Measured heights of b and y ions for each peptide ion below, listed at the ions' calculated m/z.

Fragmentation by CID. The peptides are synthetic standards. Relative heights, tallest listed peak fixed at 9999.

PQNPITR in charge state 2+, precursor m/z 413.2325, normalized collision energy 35
(175.119, 252) (y_1)
(226.119, 4108) (b_2)
(276.167, 387) (y_2)
(300.677, 74) (y_5 2+)
(340.162, 2593) (b_3)
(364.706, 349) (y_6 2+)
(389.251, 123) (y_3)
(437.214, 51) (b_4)
(486.303, 4958) (y_4)
(550.298, 156) (b_5)
(600.346, 9999) (y_5)
(651.346, 136) (b_6)
(728.405, 1166) (y_6)

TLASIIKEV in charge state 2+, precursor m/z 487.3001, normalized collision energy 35
(215.139, 4209) (b_2)
(247.129, 818) (y_2)
(286.176, 1506) (b_3)
(301.200, 35) (y_5 2+)
(344.716, 6) (y_6 2+)
(364.239, 79) (b_7 2+)
(373.208, 687) (b_4)
(375.224, 2270) (y_3)
(380.234, 333) (y_7 2+)
(428.761, 1983) (b_8 2+)
(436.776, 134) (y_8 2+)
(486.292, 1) (b_5)
(488.308, 5) (y_4)
(599.376, 1659) (b_6)
(601.392, 1461) (y_5)
(688.424, 3545) (y_6)
(727.471, 1599) (b_7)
(759.461, 9999) (y_7)
(856.514, 3479) (b_8)
(872.545, 41) (y_8)

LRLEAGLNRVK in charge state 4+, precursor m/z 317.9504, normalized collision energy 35
(135.600, 280) (b_2 2+)
(147.113, 264) (y_1)
(192.142, 372) (b_3 2+)
(229.482, 451) (y_6 3+)
(246.181, 66) (y_2)
(253.161, 3252) (y_7 3+)
(256.663, 3579) (b_4 2+)
(258.666, 518) (y_4 2+)
(270.192, 2517) (b_2)
(292.182, 964) (b_5 2+)
(296.175, 62) (y_8 3+)
(333.870, 2456) (y_9 3+)
(341.873, 241) (b_9 3+)
(343.719, 5795) (y_6 2+)
(374.896, 28) (b_10 3+)
(377.235, 58) (b_7 2+)
(379.238, 9999) (y_7 2+)
(383.277, 879) (b_3)
(385.903, 4765) (y_10 3+)
(402.282, 51) (y_3)
(443.759, 906) (y_8 2+)
(500.301, 1237) (y_9 2+)
(512.307, 1064) (b_9 2+)
(512.319, 1064) (b_4)
(516.325, 158) (y_4)
(583.356, 138) (b_5)
(629.409, 22) (y_5)
(640.378, 18) (b_6)
(686.431, 5) (y_6)
(757.468, 2) (y_7)

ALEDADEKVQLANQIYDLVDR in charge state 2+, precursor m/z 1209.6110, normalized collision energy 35
(389.214, 380) (y_3)
(429.198, 214) (b_4)
(500.235, 269) (b_5)
(502.298, 4807) (y_4)
(550.267, 40) (b_10 2+)
(603.809, 20) (y_10 2+)
(615.262, 770) (b_6)
(617.325, 1484) (y_5)
(642.328, 73) (b_12 2+)
(660.351, 46) (y_11 2+)
(699.349, 351) (b_13 2+)
(744.305, 1291) (b_7)
(763.378, 269) (b_14 2+)
(773.915, 152) (y_13 2+)
(780.389, 3986) (y_6)
(837.962, 1117) (y_14 2+)
(872.400, 1210) (b_8)
(893.473, 4580) (y_7)
(901.452, 140) (b_16 2+)
(902.484, 4982) (y_15 2+)
(958.965, 119) (b_17 2+)
(959.997, 828) (y_16 2+)
(971.468, 6025) (b_9)
(995.516, 3557) (y_17 2+)
(1015.507, 179) (b_18 2+)
(1021.531, 2076) (y_8)
(1053.029, 1380) (y_18 2+)
(1099.527, 2719) (b_10)
(1117.550, 1330) (y_19 2+)
(1122.555, 75) (b_20 2+)
(1135.574, 6703) (y_9)
(1174.092, 873) (y_20 2+)
(1212.611, 139) (b_11)
(1283.648, 1677) (b_12)
(1319.695, 8007) (y_11)
(1397.691, 872) (b_13)
(1447.754, 9999) (y_12)
(1525.749, 757) (b_14)
(1546.822, 7953) (y_13)
(1638.833, 1391) (b_15)
(1674.917, 2751) (y_14)
(1801.897, 660) (b_16)
(1803.960, 1953) (y_15)
(1916.924, 2553) (b_17)
(1918.987, 625) (y_16)
(1990.024, 100) (y_17)

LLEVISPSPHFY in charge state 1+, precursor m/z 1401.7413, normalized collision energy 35
(455.286, 119) (b_4)
(466.208, 767) (y_3)
(563.261, 4353) (y_4)
(568.370, 200) (b_5)
(650.293, 433) (y_5)
(655.403, 149) (b_6)
(747.346, 6596) (y_6)
(752.455, 201) (b_7)
(834.378, 5873) (y_7)
(839.487, 687) (b_8)
(936.540, 68) (b_9)
(947.462, 1937) (y_8)
(1046.531, 2683) (y_9)
(1073.599, 5727) (b_10)
(1175.573, 1289) (y_10)
(1220.667, 9999) (b_11)
(1288.657, 494) (y_11)

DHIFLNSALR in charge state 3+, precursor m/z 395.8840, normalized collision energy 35
(144.605, 91) (y_2 2+)
(175.119, 838) (y_1)
(180.124, 122) (y_3 2+)
(223.640, 1412) (y_4 2+)
(253.093, 235) (b_2)
(257.126, 123) (b_4 2+)
(280.661, 4233) (y_5 2+)
(288.203, 9999) (y_2)
(313.668, 4506) (b_5 2+)
(337.203, 638) (y_6 2+)
(359.240, 5214) (y_3)
(366.177, 885) (b_3)
(370.690, 8617) (b_6 2+)
(410.737, 138) (y_7 2+)
(414.206, 4404) (b_7 2+)
(446.272, 7392) (y_4)
(449.725, 2759) (b_8 2+)
(467.279, 161) (y_8 2+)
(506.267, 1006) (b_9 2+)
(513.246, 3913) (b_4)
(535.809, 172) (y_9 2+)
(560.315, 1771) (y_5)
(626.330, 4140) (b_5)
(740.373, 1224) (b_6)
(827.405, 134) (b_7)
(898.442, 16) (b_8)

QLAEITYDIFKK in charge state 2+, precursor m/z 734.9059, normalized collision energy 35
(242.150, 941) (b_2)
(275.208, 424) (y_2)
(313.187, 917) (b_3)
(407.229, 212) (y_6 2+)
(422.276, 1123) (y_3)
(442.230, 876) (b_4)
(457.753, 178) (y_7 2+)
(514.295, 1009) (y_8 2+)
(535.360, 3999) (y_4)
(555.314, 1031) (b_5)
(578.816, 1168) (y_9 2+)
(650.387, 1987) (y_5)
(656.361, 623) (b_6)
(661.853, 1271) (b_11 2+)
(670.877, 1728) (y_11 2+)
(813.451, 2907) (y_6)
(819.425, 154) (b_7)
(914.498, 9999) (y_7)
(934.452, 1932) (b_8)
(1027.582, 4536) (y_8)
(1047.536, 602) (b_9)
(1156.625, 1852) (y_9)
(1194.604, 344) (b_10)
(1227.662, 4672) (y_10)
(1322.699, 614) (b_11)
(1340.746, 297) (y_11)

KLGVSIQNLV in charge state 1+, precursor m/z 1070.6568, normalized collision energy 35
(299.208, 2) (b_3)
(345.213, 33) (y_3)
(398.276, 338) (b_4)
(473.272, 182) (y_4)
(485.308, 504) (b_5)
(586.356, 92) (y_5)
(598.392, 2074) (b_6)
(673.388, 232) (y_6)
(726.451, 2019) (b_7)
(772.456, 119) (y_7)
(829.478, 458) (y_8)
(840.494, 2505) (b_8)
(942.562, 1199) (y_9)
(953.578, 9999) (b_9)